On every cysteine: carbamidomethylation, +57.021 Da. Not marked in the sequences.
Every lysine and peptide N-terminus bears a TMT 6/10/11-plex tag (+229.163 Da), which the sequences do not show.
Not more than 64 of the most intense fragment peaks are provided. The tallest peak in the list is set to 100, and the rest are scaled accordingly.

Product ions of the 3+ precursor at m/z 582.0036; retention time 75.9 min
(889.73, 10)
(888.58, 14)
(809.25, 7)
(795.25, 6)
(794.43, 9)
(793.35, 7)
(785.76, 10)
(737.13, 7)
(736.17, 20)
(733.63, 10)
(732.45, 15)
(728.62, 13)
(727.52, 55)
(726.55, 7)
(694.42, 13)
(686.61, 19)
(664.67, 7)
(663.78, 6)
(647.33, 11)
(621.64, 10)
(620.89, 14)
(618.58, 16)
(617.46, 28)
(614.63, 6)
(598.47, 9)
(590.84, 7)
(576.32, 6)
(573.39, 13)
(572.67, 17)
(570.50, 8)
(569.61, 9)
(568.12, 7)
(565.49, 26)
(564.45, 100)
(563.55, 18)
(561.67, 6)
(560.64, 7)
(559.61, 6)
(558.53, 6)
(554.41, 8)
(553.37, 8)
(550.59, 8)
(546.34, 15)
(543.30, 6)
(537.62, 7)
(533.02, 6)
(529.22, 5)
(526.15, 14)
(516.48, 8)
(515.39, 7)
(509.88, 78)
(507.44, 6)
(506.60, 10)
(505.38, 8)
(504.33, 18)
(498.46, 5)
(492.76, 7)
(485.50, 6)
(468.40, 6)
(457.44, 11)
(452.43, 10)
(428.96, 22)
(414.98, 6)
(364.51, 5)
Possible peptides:
- REVIEGVDLMVVR | 99%
Modifications: only the fixed ones | Formula: C73[13C]4H135N20[15N]O22S | Calculated monoisotopic mass: 1742.9916 Da | Precursor mass error: -1.5 ppm | Matched intensity: 43% | Taxon: Synechococcus elongatus | Precursor neutral mass: 1742.989 Da
Fragment annotation: 564.45 [b8++], 727.52 [b4], 617.46 [y5], 428.96 [b5++], 736.17 [b11++], 686.61 [b10++], 504.33 [y4], 732.45 [y6], 620.89 [b9++], 888.58 [y8], 728.62 [b4 iso1], 457.44 [b6++], 785.76 [b12++], 889.73 [y8 iso1], 505.38 [y4 iso1], 515.39 [b2]

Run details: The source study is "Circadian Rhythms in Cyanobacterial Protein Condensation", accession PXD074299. Organism(s): Synechococcus elongatus PCC 7942 = FACHB-805. The study asks how the circadian clock controls glycogen metabolism in the cyanobacterium Synechococcus elongatus PCC 7942, focusing on rhythmic condensation of glycogen synthase GlgA. Cells collected at dawn and dusk were separated into insoluble pellet and soluble supernatant fractions, and their proteomes were compared by TMT-labelled quantitative proteomics. Sample conditions: strain: PCC 7942; time: dawn; extract: soluble supernatant fraction. Digested with trypsin. Instrument: Orbitrap Fusion Lumos, CID. Fragments were measured at unit resolution, so match them within 0.5 m/z.